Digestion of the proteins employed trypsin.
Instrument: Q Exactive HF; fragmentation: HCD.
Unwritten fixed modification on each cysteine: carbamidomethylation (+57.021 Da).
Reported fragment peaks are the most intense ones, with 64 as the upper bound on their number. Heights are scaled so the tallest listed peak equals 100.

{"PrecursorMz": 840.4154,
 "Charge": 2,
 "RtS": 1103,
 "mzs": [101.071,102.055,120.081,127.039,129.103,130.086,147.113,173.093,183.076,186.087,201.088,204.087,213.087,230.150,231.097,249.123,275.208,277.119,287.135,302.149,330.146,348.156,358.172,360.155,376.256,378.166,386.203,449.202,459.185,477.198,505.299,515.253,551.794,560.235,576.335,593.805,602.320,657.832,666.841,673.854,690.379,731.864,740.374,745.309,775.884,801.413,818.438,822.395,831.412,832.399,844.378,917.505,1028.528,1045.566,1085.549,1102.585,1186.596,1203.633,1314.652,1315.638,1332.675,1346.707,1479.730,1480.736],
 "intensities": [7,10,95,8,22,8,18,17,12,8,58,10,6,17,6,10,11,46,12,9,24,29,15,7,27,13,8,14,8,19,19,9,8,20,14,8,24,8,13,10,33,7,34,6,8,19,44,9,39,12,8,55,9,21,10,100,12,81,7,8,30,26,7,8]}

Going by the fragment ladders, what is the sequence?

The precursor is at m/z 840.4154, its charge is 2+, and its neutral mass is 1678.816 Da.

For the y series, read from the C-terminus and start from water plus a proton (19.018):
y1 147.113: +128.095 = K
y2 275.208: +128.095 = K
y3 376.256: +101.048 = T
y4 505.299: +129.043 = E
y5 576.335: +71.036 = A
y6 690.379: +114.044 = N
y7 818.438: +128.059 = Q
y8 917.505: +99.067 = V
y9 1045.566: +128.061 = Q
y10 1102.585: +57.019 = G
y11 1203.633: +101.048 = T
y12 1332.675: +129.042 = E
y13 1479.730: +147.055 = F
Remaining mass between the last y ion and MH+: 200.09 = maybe A + E; order not shown

Start at 1.007 (a proton) and follow the b series from the N-terminus:
b2 201.088: +200.081 = maybe A + E; order not shown
b3 348.156: +147.068 = F
b4 477.198: +129.042 = E

Together the steps give (200.081 Da)FETGQVQNAETKK, with each open stretch written as its mass.

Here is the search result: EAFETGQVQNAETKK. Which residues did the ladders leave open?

- EA: calculated 200.080, observed 200.081
Total: 1678.816 Da calculated, 1678.816 Da from the precursor.

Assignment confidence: very high
Identified fragments: {"immonium Q": 101.071, "a1": 102.055, "immonium F": 120.081, "y1-H2O": 129.103, "y1-NH3": 130.086, "y1": 147.113, "a2": 173.093, "b2-H2O": 183.076, "int GQ": 186.087, "b2": 201.088, "int ET-H2O": 213.087, "int TK": 230.150, "int ET": 231.097, "int FE-CO": 249.123, "y2": 275.208, "int FE": 277.119, "int TGQ": 287.135, "b3-H2O": 330.146, "b3": 348.156, "int FET-H2O": 360.155, "y3": 376.256, "int FET": 378.166, "int TGQV": 386.203, "a4": 449.202, "b4-H2O": 459.185, "b4": 477.198, "y4": 505.299, "y10²⁺": 551.794, "b5-H2O": 560.235, "y5": 576.335, "y11-NH3²⁺": 593.805, "y11²⁺": 602.320, "y12-H2O²⁺": 657.832, "y12²⁺": 666.841, "y6": 690.379, "y13-NH3²⁺": 731.864, "y13²⁺": 740.374, "b7-H2O": 745.309, "y7-NH3": 801.413, "y7": 818.438, "precursor-H2O²⁺": 831.412, "b8-H2O": 844.378, "y8": 917.505, "y9-NH3": 1028.528, "y9": 1045.566, "y10-NH3": 1085.549, "y10": 1102.585, "y11-NH3": 1186.596, "y11": 1203.633, "y12-H2O": 1314.652, "y12-NH3": 1315.638, "y12": 1332.675, "y13": 1479.730, "y13 M+1": 1480.736}